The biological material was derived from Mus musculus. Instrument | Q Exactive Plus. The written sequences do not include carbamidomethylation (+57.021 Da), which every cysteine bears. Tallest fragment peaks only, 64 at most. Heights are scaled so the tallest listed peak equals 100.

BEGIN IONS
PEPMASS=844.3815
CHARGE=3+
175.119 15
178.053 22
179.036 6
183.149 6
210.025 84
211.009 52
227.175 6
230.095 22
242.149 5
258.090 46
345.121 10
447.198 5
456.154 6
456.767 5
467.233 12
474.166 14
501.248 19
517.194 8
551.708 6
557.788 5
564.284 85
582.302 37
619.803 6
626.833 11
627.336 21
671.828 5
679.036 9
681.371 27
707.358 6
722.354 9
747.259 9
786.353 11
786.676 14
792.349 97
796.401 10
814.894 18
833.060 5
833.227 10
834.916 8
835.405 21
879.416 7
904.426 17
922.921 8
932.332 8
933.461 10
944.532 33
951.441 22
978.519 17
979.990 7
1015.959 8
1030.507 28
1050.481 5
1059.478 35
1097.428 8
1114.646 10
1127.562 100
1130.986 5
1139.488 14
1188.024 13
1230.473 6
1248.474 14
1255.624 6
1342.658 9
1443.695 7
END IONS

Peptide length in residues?
Length: 23 residues.

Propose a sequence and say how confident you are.
GVPCSEGSEGQTSQPPHDVPYFR
Match confidence: confident, 99%

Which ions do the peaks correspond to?
y1 at 175.119, y4 at 582.302, y5 at 681.371, y6 at 796.401, y7 at 933.461, y7^2 at 467.233, y8 at 1030.507, y9 at 1127.562, y9^2 at 564.284, y10 at 1255.624, y11 at 1342.658, y11^2 at 671.828, y12 at 1443.695, y12^2 at 722.354, y14^2 at 814.894, y15^2 at 879.416, y16^2 at 922.921, y17^2 at 951.441, y18^2 at 1015.959, y19^2 at 1059.478, y20^2 at 1139.488, y21^2 at 1188.024, y21^3 at 792.349, y10-17^2 at 619.803, y19-18^2 at 1050.481, y20-17^2 at 1130.986, internal-PC-28 at 230.095, internal-PC at 258.090, internal-PCS at 345.121, internal-PPHD at 447.198, internal-PCSE at 474.166